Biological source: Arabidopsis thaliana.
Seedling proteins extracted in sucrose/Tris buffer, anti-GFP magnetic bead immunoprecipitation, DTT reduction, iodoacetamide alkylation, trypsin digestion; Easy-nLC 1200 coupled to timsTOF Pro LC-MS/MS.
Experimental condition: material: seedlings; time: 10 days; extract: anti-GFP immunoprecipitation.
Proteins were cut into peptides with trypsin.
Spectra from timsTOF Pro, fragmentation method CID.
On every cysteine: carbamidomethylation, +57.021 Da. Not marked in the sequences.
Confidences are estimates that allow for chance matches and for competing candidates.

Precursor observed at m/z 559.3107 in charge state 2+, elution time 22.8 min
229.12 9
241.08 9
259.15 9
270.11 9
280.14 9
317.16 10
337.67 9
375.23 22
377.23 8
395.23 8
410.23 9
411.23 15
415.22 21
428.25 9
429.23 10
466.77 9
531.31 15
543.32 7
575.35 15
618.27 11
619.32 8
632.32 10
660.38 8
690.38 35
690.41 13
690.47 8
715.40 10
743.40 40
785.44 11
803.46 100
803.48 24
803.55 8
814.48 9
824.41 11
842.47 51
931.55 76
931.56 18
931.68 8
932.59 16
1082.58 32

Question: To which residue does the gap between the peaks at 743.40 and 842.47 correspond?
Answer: The gap amounts to 99.07; the matching residue is valine (V) at residue mass 99.07.

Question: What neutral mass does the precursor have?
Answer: The m/z less the proton mass (1.00728), all multiplied by 2, is 1116.607 Da.

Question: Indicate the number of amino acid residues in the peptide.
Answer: 10 amino acid residues.

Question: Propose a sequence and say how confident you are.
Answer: GEKLDSLVEK (near certain, 99%)

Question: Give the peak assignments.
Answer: y3 375.23; y5 575.35; y6 690.38; y7 803.46; y8 931.55; b4 428.25; b7 743.40; b8 842.47; y7-H2O 785.44; b4-H2O 410.23; b4-NH3 411.23; a7 715.40; internal-LD 229.12; internal-DSLV 415.22; internal-LDSL 429.23

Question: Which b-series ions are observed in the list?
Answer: b4, b7 and b8.

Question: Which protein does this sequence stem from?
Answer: VAMP-like protein YKT61 (YKT61, Q9ZRD6), residues 165 to 174; number of other genes with the same peptide: 5.

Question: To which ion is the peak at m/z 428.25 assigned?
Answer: m/z: 428.25 | Ion: b4 | Description: the first 4 residues (GEKL), charge 1+